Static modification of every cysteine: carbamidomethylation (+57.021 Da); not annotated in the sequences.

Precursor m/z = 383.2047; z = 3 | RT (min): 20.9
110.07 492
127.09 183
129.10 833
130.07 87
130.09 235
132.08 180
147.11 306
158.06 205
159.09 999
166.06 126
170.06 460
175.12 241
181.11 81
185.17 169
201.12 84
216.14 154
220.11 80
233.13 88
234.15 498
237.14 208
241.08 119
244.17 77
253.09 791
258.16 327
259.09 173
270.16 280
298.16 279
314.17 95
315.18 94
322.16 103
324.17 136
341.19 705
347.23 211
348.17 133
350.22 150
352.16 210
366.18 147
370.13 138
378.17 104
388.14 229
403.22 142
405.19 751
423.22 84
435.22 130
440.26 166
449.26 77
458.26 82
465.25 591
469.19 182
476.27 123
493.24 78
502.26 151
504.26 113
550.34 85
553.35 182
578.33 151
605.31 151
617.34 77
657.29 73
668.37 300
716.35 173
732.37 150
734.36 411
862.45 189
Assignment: VWKEEELSK
Match confidence: 0.99
Mods: none; Molecular formula: C52H82N12O17; Theoretical neutral mass: 1146.5921 Da; Precursor mass error: +0.2 ppm; Share of listed intensity explained: 32%; Protein: cysteine-S-conjugate beta-lyase (hly, D5RAN2); Location: 181-189; Protein's organism: Fusobacterium nucleatum; Precursor neutral mass: 1146.592 Da; Order not shown by the fragments: V1-W2
Ions assigned: y1-18 = 129.10; y1-17 = 130.09; y1 = 147.11; Imm-W = 159.09; y2-18 = 216.14; y2 = 234.15; a2 = 258.16; y3 = 347.23; y7-17^2+ = 423.22; y4-18 = 458.26; y4 = 476.27; y5 = 605.31; y6-18 = 716.35; y6 = 734.36; y7 = 862.45

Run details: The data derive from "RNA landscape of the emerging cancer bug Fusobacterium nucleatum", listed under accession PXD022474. This sample is of Fusobacterium nucleatum subsp. nucleatum ATCC 23726 origin. The sample: strain: ATCC 23726. Digestion of the proteins employed trypsin. Precursors were fragmented using HCD; instrument: Orbitrap Fusion.